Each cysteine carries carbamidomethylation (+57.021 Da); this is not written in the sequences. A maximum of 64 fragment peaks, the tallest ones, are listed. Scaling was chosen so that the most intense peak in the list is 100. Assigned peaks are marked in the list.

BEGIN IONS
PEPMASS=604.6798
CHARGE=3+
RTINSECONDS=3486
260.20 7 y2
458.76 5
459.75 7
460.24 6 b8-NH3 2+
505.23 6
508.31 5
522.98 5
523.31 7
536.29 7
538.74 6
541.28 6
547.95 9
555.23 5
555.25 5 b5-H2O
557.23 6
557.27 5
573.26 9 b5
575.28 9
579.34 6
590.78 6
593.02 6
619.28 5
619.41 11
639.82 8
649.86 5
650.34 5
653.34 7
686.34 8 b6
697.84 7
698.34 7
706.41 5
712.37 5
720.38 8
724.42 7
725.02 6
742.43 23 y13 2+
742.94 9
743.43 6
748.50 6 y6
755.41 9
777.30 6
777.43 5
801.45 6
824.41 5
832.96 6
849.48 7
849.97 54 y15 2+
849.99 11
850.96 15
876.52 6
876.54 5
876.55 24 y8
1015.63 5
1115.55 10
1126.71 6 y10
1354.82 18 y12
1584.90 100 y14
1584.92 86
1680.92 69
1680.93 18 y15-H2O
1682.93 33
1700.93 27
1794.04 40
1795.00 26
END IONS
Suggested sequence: INTQ[Deamidated]DLIHGAYLIVIK, probability 80%; IN[Deamidated]TQDLIHGAYLIVIK, probability 20%
Same sequence; the site is what is uncertain.
Protein: T9SS C-terminal target domain-containing protein (D1632_07755, A0A3M7LC12)
Residues: 491-506
Taxon: Chryseobacterium nematophagum
Precursor neutral mass: 1811.018 Da

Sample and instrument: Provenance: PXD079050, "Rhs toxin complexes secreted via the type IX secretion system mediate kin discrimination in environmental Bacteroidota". The sample was taken from Chryseobacterium nematophagum. Conditions of this sample: material: culture supernatant (secreted proteins); genotype: wild type; time: overnight culture; extract: TCA precipitation. Proteolytic enzyme: trypsin. Source instrument: timsTOF HT.